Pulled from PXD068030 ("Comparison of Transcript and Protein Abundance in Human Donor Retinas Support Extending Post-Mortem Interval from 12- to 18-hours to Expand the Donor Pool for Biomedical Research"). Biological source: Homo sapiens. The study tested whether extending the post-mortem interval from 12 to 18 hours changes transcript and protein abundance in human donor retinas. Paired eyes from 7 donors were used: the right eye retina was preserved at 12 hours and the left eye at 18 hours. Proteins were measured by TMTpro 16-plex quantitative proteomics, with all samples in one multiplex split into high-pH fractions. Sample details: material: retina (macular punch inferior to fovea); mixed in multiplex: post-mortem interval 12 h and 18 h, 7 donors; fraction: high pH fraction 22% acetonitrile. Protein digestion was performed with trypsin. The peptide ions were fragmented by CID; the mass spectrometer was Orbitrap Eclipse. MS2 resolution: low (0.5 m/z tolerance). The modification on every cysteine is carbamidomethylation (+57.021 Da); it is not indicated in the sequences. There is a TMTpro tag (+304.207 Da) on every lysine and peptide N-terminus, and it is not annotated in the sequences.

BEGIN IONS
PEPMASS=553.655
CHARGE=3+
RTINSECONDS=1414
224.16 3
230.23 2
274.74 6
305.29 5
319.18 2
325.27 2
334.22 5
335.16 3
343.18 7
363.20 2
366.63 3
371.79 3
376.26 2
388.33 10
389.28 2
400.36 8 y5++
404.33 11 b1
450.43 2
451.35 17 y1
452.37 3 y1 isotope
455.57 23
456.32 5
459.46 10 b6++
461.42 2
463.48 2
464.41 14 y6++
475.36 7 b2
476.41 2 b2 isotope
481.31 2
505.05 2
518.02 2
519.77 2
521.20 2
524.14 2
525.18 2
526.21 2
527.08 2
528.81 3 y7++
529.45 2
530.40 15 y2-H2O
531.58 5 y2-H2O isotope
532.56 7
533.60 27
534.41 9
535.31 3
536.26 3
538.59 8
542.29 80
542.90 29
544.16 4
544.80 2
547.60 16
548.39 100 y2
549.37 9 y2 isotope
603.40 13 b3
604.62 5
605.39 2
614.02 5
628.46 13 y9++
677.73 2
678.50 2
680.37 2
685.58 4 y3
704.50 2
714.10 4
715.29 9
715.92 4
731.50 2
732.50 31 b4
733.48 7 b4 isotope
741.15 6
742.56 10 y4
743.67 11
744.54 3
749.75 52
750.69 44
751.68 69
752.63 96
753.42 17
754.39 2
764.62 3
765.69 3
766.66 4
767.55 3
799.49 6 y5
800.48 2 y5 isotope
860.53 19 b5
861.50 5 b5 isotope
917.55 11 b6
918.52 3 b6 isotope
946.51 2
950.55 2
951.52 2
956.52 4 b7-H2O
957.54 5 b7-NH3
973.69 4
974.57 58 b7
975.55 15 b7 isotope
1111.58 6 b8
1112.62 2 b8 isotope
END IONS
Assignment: VAQEQGGHPK
Probability: 99%
Mods: only the fixed ones
Elemental formula: C60[13C]14H121N17[15N]4O21
Bonds covered: 9 of 9
Protein match: Myosin-14 (MYH14, Q7Z406)
Position in protein: 572-581
Taxon: Homo sapiens
Observed mass: 1657.943 Da